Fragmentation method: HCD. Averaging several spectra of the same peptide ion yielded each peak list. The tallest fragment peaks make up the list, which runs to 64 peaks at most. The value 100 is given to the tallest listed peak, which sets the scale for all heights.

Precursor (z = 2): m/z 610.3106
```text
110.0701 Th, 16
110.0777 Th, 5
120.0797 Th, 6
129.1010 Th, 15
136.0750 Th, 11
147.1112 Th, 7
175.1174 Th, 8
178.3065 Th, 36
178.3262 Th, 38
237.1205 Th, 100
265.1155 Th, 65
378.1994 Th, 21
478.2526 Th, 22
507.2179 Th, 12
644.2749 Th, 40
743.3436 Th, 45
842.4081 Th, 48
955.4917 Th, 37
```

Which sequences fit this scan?
TYIVVHDGMGK 99%

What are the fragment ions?
immonium H = 110.0701, y1-H2O = 129.1010, immonium Y = 136.0750, y1 = 147.1112, a2 = 237.1205, b2 = 265.1155, b3 = 378.1994, y9++ = 478.2526, y5 = 507.2179, y6 = 644.2749, y7 = 743.3436, y8 = 842.4081, y9 = 955.4917

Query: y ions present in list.
y1, y5, y6, y7, y8 and y9.